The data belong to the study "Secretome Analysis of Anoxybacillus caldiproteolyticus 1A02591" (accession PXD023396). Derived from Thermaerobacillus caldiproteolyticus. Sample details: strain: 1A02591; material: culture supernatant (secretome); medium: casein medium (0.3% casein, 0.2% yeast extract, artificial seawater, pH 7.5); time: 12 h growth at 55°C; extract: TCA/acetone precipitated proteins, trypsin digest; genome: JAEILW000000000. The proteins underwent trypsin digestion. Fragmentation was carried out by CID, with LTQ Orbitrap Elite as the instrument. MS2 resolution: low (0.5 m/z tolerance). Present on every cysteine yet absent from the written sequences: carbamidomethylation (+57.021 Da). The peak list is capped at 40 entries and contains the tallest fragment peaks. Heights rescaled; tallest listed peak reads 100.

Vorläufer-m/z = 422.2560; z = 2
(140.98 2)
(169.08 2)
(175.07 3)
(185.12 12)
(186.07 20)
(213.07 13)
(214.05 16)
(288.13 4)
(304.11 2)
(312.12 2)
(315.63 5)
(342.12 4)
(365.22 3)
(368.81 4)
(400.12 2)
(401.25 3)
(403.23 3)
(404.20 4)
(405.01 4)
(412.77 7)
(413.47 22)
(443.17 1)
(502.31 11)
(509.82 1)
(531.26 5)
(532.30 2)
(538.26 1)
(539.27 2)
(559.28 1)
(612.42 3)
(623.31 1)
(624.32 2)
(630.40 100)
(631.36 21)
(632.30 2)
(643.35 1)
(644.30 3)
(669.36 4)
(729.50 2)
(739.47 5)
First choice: NVQTLIR
Conf.: 99%
PTMs: none
Monoisotopic mass: 842.4974 Da
Precursor mass error: +0.1 ppm
Explained intensity: 73%
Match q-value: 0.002
Taxon: Thermaerobacillus caldiproteolyticus
Precursor neutral mass: 842.497 Da
Specificity: one end was not made by the enzyme
Order not fixed by the main ion series: none
Ion assignments:
(140.98 2) = ?
(169.08 2) = ?
(175.07 3) = y1
(185.12 12) = ?
(186.07 20) = a2
(213.07 13) = ?
(214.05 16) = b2
(288.13 4) = y2
(304.11 2) = ?
(312.12 2) = ?
(315.63 5) = y5 2+
(342.12 4) = b3
(365.22 3) = y6 2+
(368.81 4) = ?
(400.12 2) = ?
(401.25 3) = y3
(403.23 3) = ?
(404.20 4) = ?
(405.01 4) = ?
(412.77 7) = ?
(413.47 22) = prec-H2O 2+
(443.17 1) = b4
(502.31 11) = y4
(509.82 1) = ?
(531.26 5) = ?
(532.30 2) = ?
(538.26 1) = b5-H2O
(539.27 2) = b5-NH3
(559.28 1) = ?
(612.42 3) = y5-H2O
(623.31 1) = ?
(624.32 2) = ?
(630.40 100) = y5
(631.36 21) = y5 M+1
(632.30 2) = ?
(643.35 1) = ?
(644.30 3) = ?
(669.36 4) = b6
(729.50 2) = y6
(739.47 5) = ?